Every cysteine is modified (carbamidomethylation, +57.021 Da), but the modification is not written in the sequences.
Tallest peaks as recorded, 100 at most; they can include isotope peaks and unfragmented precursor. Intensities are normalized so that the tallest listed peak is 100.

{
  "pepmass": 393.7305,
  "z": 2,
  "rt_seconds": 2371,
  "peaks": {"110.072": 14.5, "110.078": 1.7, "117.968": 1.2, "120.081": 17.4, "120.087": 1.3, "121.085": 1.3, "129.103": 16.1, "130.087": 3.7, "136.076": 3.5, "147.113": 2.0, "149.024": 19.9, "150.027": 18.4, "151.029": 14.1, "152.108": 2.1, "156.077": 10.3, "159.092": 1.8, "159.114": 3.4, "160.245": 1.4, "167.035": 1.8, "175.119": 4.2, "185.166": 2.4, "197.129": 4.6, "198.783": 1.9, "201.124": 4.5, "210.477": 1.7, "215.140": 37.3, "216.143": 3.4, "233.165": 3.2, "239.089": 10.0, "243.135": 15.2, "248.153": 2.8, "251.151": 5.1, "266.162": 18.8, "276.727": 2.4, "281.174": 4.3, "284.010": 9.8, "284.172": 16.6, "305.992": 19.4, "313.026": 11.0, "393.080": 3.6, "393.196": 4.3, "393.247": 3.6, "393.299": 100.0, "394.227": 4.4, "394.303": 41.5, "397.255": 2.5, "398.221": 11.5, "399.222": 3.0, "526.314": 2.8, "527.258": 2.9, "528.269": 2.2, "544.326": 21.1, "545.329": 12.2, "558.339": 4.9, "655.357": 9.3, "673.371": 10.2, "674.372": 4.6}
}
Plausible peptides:
1. LEFLHK 0.99
Share of listed intensity explained: 41% | Protein: Splicing factor 3B subunit 3 (SF3B3, Q15393) | Protein positions: 937-942 | Taxon: Homo sapiens | Observed mass: 785.446 Da | Order taken from the database: none
Annotated peaks: 147.113 y1, 284.172 y2, 397.255 y3, 544.326 y4, 673.371 y5, 243.135 b2, 129.103 y1-H2O, 130.087 y1-NH3, 266.162 y2-H2O, 526.314 y4-H2O, 655.357 y5-H2O, 215.140 a2, 251.151 int LH, 398.221 int FLH, 110.072 imm H, 120.081 imm F, 121.085 imm F+i, 216.143 a2+i, 399.222 int FLH+i, 545.329 y4+i, 674.372 y5+i

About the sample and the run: Organism: Homo sapiens. The digesting enzyme was trypsin. Ions fragmented via HCD.